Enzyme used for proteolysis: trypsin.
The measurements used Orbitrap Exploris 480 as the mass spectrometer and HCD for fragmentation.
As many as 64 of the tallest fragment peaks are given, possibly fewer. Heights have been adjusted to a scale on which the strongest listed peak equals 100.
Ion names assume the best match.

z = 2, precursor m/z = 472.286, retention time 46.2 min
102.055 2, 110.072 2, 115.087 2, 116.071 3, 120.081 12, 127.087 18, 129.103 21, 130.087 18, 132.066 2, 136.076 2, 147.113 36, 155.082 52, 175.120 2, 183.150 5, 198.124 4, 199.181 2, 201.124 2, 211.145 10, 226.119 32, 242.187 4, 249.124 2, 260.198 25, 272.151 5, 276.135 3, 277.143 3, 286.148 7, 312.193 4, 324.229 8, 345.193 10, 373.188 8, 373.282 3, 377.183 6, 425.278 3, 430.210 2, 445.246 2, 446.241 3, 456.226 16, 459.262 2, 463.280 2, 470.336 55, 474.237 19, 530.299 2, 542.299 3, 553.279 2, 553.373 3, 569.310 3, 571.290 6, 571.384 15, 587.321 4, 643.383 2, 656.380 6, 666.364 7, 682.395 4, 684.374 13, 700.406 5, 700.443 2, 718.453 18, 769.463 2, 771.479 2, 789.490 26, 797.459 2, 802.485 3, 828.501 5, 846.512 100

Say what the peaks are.
y1 +K 147.113, y2 +L 260.198, y3 +L 373.282, y4 +P 470.336, y5 +T 571.384, y6 +F 718.453, y7 +A 789.490, y8 +G 846.512, b2 +PG 155.082, b3 +A 226.119, b4 +F 373.188, b5 +T 474.237, b6 +P 571.290, b7 +L 684.374, b8 +L 797.459, y1-H2O 129.103, y1-NH3 130.087, y2-H2O 242.187, y5-H2O 553.373, y6-H2O 700.443, y7-H2O 771.479, y8-H2O 828.501, b5-H2O 456.226, b6-H2O 553.279, b7-H2O 666.364, a2 127.087, a3 198.124, a4 345.193, a5 446.241, a7 656.380, a8 769.463, parent-H2O++ 463.280, int(PL-CO) 183.150, int(PL) 211.145, int(FT) 249.124, int(GAF) 276.135, int(TPL) 312.193, int(PLL) 324.229, int(GAFT) 377.183, int(TPLL) 425.278, int(FTPL) 459.262, F immonium 120.081

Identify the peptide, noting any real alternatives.
PGAFTPLLK
Chance of being right: 0.99

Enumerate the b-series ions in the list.
b2, b3, b4, b5, b6, b7 and b8.

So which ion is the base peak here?
What appears at m/z 846.512 is y8, namely the last 8 residues (GAFTPLLK), charge 1+.

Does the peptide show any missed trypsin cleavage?
No.